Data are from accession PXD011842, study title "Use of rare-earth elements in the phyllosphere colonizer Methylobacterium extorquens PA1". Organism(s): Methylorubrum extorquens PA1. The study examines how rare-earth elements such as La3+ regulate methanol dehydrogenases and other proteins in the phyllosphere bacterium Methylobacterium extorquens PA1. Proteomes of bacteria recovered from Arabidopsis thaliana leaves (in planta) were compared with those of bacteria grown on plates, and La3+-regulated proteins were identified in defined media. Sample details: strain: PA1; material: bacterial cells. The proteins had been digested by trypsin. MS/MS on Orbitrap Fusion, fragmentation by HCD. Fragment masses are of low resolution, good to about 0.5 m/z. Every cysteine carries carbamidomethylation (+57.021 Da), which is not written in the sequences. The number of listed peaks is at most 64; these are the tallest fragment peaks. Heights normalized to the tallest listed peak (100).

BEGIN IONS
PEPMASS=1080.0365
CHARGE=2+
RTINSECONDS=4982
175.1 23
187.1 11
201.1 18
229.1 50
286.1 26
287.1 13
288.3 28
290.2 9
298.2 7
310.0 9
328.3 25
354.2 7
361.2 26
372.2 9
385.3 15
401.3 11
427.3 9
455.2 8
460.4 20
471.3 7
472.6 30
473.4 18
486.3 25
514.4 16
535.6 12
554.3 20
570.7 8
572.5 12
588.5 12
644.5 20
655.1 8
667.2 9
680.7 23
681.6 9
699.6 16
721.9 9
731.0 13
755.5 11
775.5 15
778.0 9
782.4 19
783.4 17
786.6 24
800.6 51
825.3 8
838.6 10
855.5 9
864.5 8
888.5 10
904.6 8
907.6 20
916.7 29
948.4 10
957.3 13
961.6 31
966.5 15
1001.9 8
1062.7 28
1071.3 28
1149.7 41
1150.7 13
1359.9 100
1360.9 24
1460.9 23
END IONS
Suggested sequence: DIVGEGQTPISTGEMGDAILR
Chance of being right: 99%
Formula: C90H151N25O34S | Mass error: +0.4 ppm | Matched intensity: 61% | Bonds covered: 16 of 20 | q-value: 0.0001 | Protein: 3-isopropylmalate dehydrogenase (leuB, A0AAX3WA53) | Organism: Methylorubrum extorquens | Residues whose order the peaks leave open: D1-I2, G6-Q7, P9-I10, G16-D17
Peak labels: 175.1 -> y1, 201.1 -> a2, 229.1 -> b2, 288.3 -> y2, 328.3 -> b3, 385.3 -> b4, 401.3 -> y3, 472.6 -> y4, 486.3 -> a5, 514.4 -> b5, 644.5 -> y6, 680.7 -> y13++, 699.6 -> b7, 731.0 -> y14++, 775.5 -> y7, 782.4 -> b8-H2O, 800.6 -> b8, 904.6 -> y8, 916.7 -> y18++, 961.6 -> y9, 1062.7 -> y10, 1071.3 -> precursor-H2O++, 1149.7 -> y11, 1150.7 -> y11 M+1, 1359.9 -> y13, 1360.9 -> y13 M+1, 1460.9 -> y14